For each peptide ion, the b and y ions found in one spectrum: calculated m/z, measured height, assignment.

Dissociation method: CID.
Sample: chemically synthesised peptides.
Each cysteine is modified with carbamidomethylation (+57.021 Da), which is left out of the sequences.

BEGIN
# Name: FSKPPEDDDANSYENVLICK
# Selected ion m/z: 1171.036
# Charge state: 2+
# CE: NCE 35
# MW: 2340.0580
ProductMz             relative abundance    Ion
-----------------------------------------------------------------
363.203               11                    b3
420.228               39                    y3
460.255               8                     b4
533.312               58                    y4
551.738               4                     b10^2+
557.308               4                     b5
620.306               3                     y10^2+
632.380               12                    y5
652.276               5                     b12^2+
655.824               3                     y11^2+
686.351               18                    b6
713.338               5                     y12^2+
733.807               4                     b13^2+
746.423               40                    y6
798.328               11                    b14^2+
801.378               59                    b7
828.365               4                     y14^2+
855.350               20                    b15^2+
875.466               23                    y7
916.405               81                    b8
941.412               34                    y16^2+
961.426               8                     b17^2+
989.939               1000                  y17^2+
1017.968              4                     b18^2+
1031.432              90                    b9
1038.529              26                    y8
1053.986              150                   y18^2+
1097.502              17                    y19^2+
1097.984              17                    b19^2+
1102.469              29                    b10
1125.561              52                    y9
1216.512              34                    b11
1239.604              32                    y10
1303.544              11                    b12
1310.641              119                   y11
1425.668              93                    y12
1466.607              13                    b13
1540.695              97                    y13
1595.650              21                    b14
1655.722              35                    y14
1709.693              13                    b15
1784.764              6                     y15
1808.761              19                    b16
1881.817              30                    y16
1921.845              27                    b17
1978.870              109                   y17
END

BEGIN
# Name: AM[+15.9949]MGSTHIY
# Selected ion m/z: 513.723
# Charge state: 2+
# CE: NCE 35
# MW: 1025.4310
ProductMz             relative abundance    Ion
-----------------------------------------------------------------
182.081               208                   y1
219.080               315                   b2
267.140               3                     y4^2+
295.165               97                    y2
310.656               45                    y5^2+
339.166               2                     y6^2+
350.120               185                   b3
366.644               89                    b7^2+
404.687               15                    y7^2+
407.142               55                    b4
423.186               562                   b8^2+
432.224               84                    y3
478.204               191                   y8^2+
494.174               47                    b5
533.272               71                    y4
595.221               14                    b6
620.304               119                   y5
677.325               449                   y6
732.280               118                   b7
808.366               1000                  y7
845.364               239                   b8
955.401               6                     y8
END

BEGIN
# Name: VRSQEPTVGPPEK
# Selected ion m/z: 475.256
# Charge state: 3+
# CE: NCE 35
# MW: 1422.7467
ProductMz             relative abundance    Ion
-----------------------------------------------------------------
147.113               18                    y1
172.108               18                    b3^2+
187.108               7                     y3^2+
235.634               47                    y4^2+
236.137               19                    b4^2+
256.177               47                    b2
264.145               39                    y5^2+
276.155               24                    y2
300.659               200                   b5^2+
313.679               157                   y6^2+
343.209               28                    b3
349.185               93                    b6^2+
364.203               6                     y7^2+
373.208               55                    y3
399.709               412                   b7^2+
412.729               458                   y8^2+
449.243               1000                  b8^2+
471.267               74                    b4
526.280               17                    b10^2+
527.282               883                   y5
574.807               35                    b11^2+
600.310               468                   b5
626.351               212                   y6
639.328               33                    b12^2+
697.363               9                     b6
727.398               40                    y7
798.410               65                    b7
824.451               64                    y8
897.479               12                    b8
954.500               3                     b9
1148.606              1                     b11
END

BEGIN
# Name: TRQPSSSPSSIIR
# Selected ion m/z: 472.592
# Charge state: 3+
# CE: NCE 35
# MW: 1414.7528
ProductMz             relative abundance    Ion
-----------------------------------------------------------------
175.119               16                    y1
193.611               1                     b3^2+
201.147               3                     y3^2+
242.137               7                     b4^2+
244.663               3                     y4^2+
258.156               16                    b2
285.653               134                   b5^2+
288.179               43                    y5^2+
288.203               43                    y2
329.169               43                    b6^2+
336.706               1000                  y6^2+
372.685               595                   b7^2+
380.222               201                   y7^2+
386.215               43                    b3
401.287               41                    y3
421.212               60                    b8^2+
423.738               43                    y8^2+
464.728               23                    b9^2+
467.254               1                     y9^2+
483.267               2                     b4
488.319               81                    y4
508.244               24                    b10^2+
515.780               37                    y10^2+
564.786               27                    b11^2+
570.299               73                    b5
575.351               97                    y5
579.809               28                    y11^2+
621.328               25                    b12^2+
657.331               109                   b6
672.404               553                   y6
744.363               375                   b7
759.436               45                    y7
841.416               2                     b8
846.468               69                    y8
928.448               1                     b9
933.500               3                     y9
1015.480              1                     b10
1128.564              1                     b11
END

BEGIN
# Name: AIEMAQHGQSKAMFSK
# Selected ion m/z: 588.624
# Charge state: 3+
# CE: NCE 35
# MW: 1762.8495
ProductMz             relative abundance    Ion
-----------------------------------------------------------------
185.128               39                    b2
191.110               1                     y3^2+
234.145               7                     y2
256.630               5                     y4^2+
292.149               1                     y5^2+
314.171               33                    b3
356.197               4                     y6^2+
381.213               10                    y3
391.187               6                     b7^2+
399.713               12                    y7^2+
445.212               12                    b4
463.742               35                    y8^2+
492.253               39                    y9^2+
512.254               15                    y4
516.249               21                    b5
527.243               152                   b10^2+
560.782               81                    y10^2+
624.811               42                    y11^2+
626.809               1                     b12^2+
644.307               8                     b6
660.330               94                    y12^2+
692.329               10                    b13^2+
711.386               10                    y6
725.850               318                   y13^2+
781.366               185                   b7
790.371               1000                  y14^2+
798.418               17                    y7
809.379               17                    b15^2+
838.388               3                     b8
846.913               8                     y15^2+
926.476               4                     y8
966.446               10                    b9
983.498               9                     y9
1053.478              6                     b10
1120.557              4                     y10
1181.573              1                     b11
1248.615              1                     y11
END

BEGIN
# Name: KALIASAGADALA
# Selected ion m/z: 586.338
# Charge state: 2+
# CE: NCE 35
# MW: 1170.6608
ProductMz             relative abundance    Ion
-----------------------------------------------------------------
200.139               3                     b2
203.139               39                    y2
274.176               5                     y3
313.223               19                    b3
389.203               12                    y4
392.240               2                     b9^2+
426.307               179                   b4
449.753               31                    b10^2+
460.240               7                     y5
485.272               481                   b11^2+
497.345               163                   b5
517.262               43                    y6
541.814               1000                  b12^2+
655.414               79                    b7
675.331               65                    y8
712.435               14                    b8
746.368               77                    y9
783.472               50                    b9
859.452               31                    y10
898.499               40                    b10
969.536               553                   b11
972.536               8                     y11
1043.573              1                     y12
1082.620              5                     b12
END

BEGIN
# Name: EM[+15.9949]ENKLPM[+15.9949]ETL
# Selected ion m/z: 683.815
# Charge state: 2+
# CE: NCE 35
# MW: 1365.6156
ProductMz             relative abundance    Ion
-----------------------------------------------------------------
233.150               34                    y2
277.085               21                    b2
362.192               20                    y3
381.179               5                     b6^2+
406.128               12                    b3
424.233               3                     y7^2+
481.255               6                     y8^2+
503.223               20                    b8^2+
509.228               19                    y4
520.171               19                    b4
545.776               14                    y9^2+
567.744               47                    b9^2+
606.280               1000                  y5
618.268               161                   b10^2+
648.266               88                    b5
719.364               214                   y6
761.350               377                   b6
847.459               52                    y7
858.403               15                    b7
961.502               43                    y8
1005.438              34                    b8
1090.545              54                    y9
1134.481              40                    b9
1235.528              2                     b10
1237.580              1                     y10
END

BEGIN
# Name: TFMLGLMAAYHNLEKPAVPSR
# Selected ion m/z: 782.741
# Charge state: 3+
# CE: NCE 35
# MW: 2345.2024
ProductMz             relative abundance    Ion
-----------------------------------------------------------------
229.640               2                     y4^2+
249.123               64                    b2
262.151               4                     y2
313.685               24                    y6^2+
359.204               55                    y3
377.732               28                    y7^2+
380.164               107                   b3
442.253               15                    y8^2+
458.272               16                    y4
493.248               21                    b4
498.795               7                     y9^2+
529.309               17                    y5
550.269               26                    b5
555.817               59                    y10^2+
618.799               57                    b11^2+
624.346               123                   y11^2+
626.362               354                   y6
663.353               59                    b6
675.820               26                    b12^2+
705.878               206                   y12^2+
732.362               17                    b13^2+
741.397               258                   y13^2+
754.457               114                   y7
776.915               56                    y14^2+
794.394               19                    b7
842.435               539                   y15^2+
860.931               14                    b15^2+
865.431               25                    b8
883.500               40                    y8
898.977               225                   y16^2+
909.458               15                    b16^2+
927.488               1000                  y17^2+
936.468               27                    b9
944.976               8                     b17^2+
994.510               24                    b18^2+
996.584               26                    y9
1043.037              6                     b19^2+
1099.531              11                    b10
1110.627              17                    y10
1123.085              13                    y20^2+
1236.590              26                    b11
1350.633              7                     b12
1410.749              2                     y12
1463.717              19                    b13
1481.786              1                     y13
1552.823              1                     y14
1592.760              37                    b14
1720.855              5                     b15
END

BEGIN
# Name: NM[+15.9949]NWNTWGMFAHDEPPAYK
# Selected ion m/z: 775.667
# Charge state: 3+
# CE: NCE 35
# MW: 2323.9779
ProductMz             relative abundance    Ion
-----------------------------------------------------------------
239.637               10                    y4^2+
262.086               145                   b2
288.163               16                    y5^2+
310.176               50                    y2
376.129               86                    b3
381.213               20                    y3
410.198               18                    y7^2+
478.266               58                    y4
478.727               58                    y8^2+
514.246               77                    y9^2+
562.208               177                   b4
575.319               279                   y5
587.780               134                   y10^2+
653.300               113                   y11^2+
676.251               102                   b5
681.811               319                   y12^2+
704.361               213                   y6
753.806               161                   b12^2+
777.298               3                     b6
811.319               32                    b13^2+
819.388               142                   y7
825.375               433                   y14^2+
875.840               73                    b14^2+
882.396               1000                  y15^2+
956.447               96                    y8
963.378               34                    b7
972.893               37                    b16^2+
975.436               710                   y16^2+
1008.412              82                    b17^2+
1020.399              37                    b8
1027.484              67                    y9
1089.943              86                    b18^2+
1105.975              42                    y18^2+
1151.440              22                    b9
1174.553              50                    y10
1298.508              17                    b10
1305.593              38                    y11
1362.615              17                    y12
1369.545              8                     b11
1548.694              5                     y13
END

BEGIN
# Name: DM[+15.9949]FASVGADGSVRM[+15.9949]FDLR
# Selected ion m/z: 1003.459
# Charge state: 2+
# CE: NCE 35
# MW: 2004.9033
ProductMz             relative abundance    Ion
-----------------------------------------------------------------
288.203               350                   y2
403.230               9                     y3
410.138               36                    b3
481.175               40                    b4
548.782               242                   y9^2+
550.298               20                    y4
568.207               54                    b5
606.296               23                    y10^2+
655.296               4                     b13^2+
667.276               48                    b6
670.325               9                     y12^2+
697.334               47                    y5
719.859               26                    y13^2+
724.297               29                    b7
728.813               20                    b14^2+
795.334               112                   b8
798.894               65                    y15^2+
853.435               31                    y6
859.861               27                    b16^2+
910.361               244                   b9
916.403               53                    b17^2+
945.945               1000                  y17^2+
952.503               60                    y7
967.383               70                    b10
1039.535              12                    y8
1096.557              839                   y9
1211.584              15                    y10
1282.621              2                     y11
1309.584              25                    b13
1339.642              18                    y12
1438.711              9                     y13
1456.620              2                     b14
1525.743              7                     y14
1596.780              4                     y15
1603.688              63                    b15
1718.715              611                   b16
1831.799              32                    b17
END

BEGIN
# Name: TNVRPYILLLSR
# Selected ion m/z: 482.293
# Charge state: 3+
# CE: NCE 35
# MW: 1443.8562
ProductMz             relative abundance    Ion
-----------------------------------------------------------------
175.119               25                    y1
188.121               3                     y3^2+
216.098               41                    b2
236.137               1                     b4^2+
244.663               77                    y4^2+
262.151               196                   y2
284.664               3                     b5^2+
301.205               108                   y5^2+
315.166               12                    b3
357.747               26                    y6^2+
366.195               22                    b6^2+
375.235               673                   y3
422.737               311                   b7^2+
439.279               4                     y7^2+
471.267               107                   b4
488.319               433                   y4
535.821               1000                  b9^2+
565.856               83                    y9^2+
568.320               2                     b5
592.364               246                   b10^2+
601.403               223                   y5
615.390               323                   y10^2+
635.880               72                    b11^2+
672.411               24                    y11^2+
714.487               11                    y6
731.383               59                    b6
844.468               210                   b7
877.551               1                     y7
957.552               118                   b8
974.603               2                     y8
1070.636              13                    b9
END

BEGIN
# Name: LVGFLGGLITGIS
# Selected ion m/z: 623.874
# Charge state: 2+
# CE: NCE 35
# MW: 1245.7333
ProductMz             relative abundance    Ion
-----------------------------------------------------------------
213.160               93                    b2
219.134               72                    y2
270.181               62                    b3
276.155               45                    y3
377.203               273                   y4
417.250               235                   b4
490.287               228                   y5
530.334               249                   b5
587.355               685                   b6
603.371               117                   y6
644.377               28                    b7
660.393               40                    y7
717.414               141                   y8
757.461               184                   b8
830.498               88                    y9
870.545               607                   b9
971.592               183                   b10
977.567               33                    y10
1028.614              1000                  b11
1034.588              292                   y11
1133.656              45                    y12
1141.698              314                   b12
END

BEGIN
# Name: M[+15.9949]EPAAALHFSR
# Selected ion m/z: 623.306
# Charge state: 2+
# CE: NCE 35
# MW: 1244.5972
ProductMz             relative abundance    Ion
-----------------------------------------------------------------
175.119               4                     y1
262.151               41                    y2
277.085               119                   b2
330.185               14                    y5^2+
365.703               7                     y6^2+
374.138               17                    b3
401.222               31                    y7^2+
409.219               152                   y3
419.200               42                    b8^2+
436.741               9                     y8^2+
445.175               88                    b4
485.267               1000                  y9^2+
516.212               168                   b5
536.250               24                    b10^2+
546.278               284                   y4
587.249               126                   b6
659.362               154                   y5
700.333               119                   b7
730.399               203                   y6
801.437               174                   y7
837.392               113                   b8
872.474               64                    y8
969.526               818                   y9
984.461               64                    b9
1071.493              75                    b10
1098.569              35                    y10
END

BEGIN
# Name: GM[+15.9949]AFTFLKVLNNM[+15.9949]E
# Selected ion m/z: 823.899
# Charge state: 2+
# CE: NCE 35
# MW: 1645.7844
ProductMz             relative abundance    Ion
-----------------------------------------------------------------
276.101               22                    b3
295.096               91                    y2
409.139               109                   y3
423.170               44                    b4
432.218               4                     y7^2+
506.270               121                   b9^2+
523.182               385                   y4
524.217               107                   b5
562.294               6                     y9^2+
612.818               10                    y10^2+
636.266               206                   y5
671.286               75                    b6
676.855               34                    b12^2+
686.352               31                    y11^2+
721.871               45                    y12^2+
735.334               204                   y6
750.373               328                   b13^2+
784.370               222                   b7
795.389               20                    y13^2+
863.429               356                   y7
912.465               107                   b8
976.513               216                   y8
1011.533              326                   b9
1123.582              177                   y9
1124.617              1000                  b10
1224.629              201                   y10
1238.660              204                   b11
1352.703              67                    b12
1371.698              58                    y11
1442.735              30                    y12
1499.739              2                     b13
END